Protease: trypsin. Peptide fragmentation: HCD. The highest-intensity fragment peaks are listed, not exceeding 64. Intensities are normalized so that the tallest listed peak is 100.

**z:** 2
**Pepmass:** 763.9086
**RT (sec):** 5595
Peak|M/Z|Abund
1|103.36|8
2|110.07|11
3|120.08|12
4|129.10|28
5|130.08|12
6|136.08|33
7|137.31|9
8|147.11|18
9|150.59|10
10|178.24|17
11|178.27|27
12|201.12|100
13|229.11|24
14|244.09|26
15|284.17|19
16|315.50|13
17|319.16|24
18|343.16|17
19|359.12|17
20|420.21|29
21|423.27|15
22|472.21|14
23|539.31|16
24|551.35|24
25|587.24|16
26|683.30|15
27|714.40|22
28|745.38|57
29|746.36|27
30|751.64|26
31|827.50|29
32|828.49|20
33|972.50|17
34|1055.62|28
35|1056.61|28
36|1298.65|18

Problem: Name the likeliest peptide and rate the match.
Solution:
1. DINEDILYKIYK (0.99)

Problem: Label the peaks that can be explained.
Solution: 201.12: a2; 136.08: Y immonium; 827.50: y6; 1056.61: y8+i; 129.10: y1-18; 1055.62: y8; 551.35: y4; 229.11: b2; 147.11: y1; 359.12: int NED; 343.16: b3; 472.21: b4; 130.08: y1-17

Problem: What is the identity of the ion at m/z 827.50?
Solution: Assignment for m/z 827.50: y6, i.e. the last 6 residues (LYKIYK), charge 1+.

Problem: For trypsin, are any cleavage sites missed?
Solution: The missed-cleavage count is 1, with no cut after K9.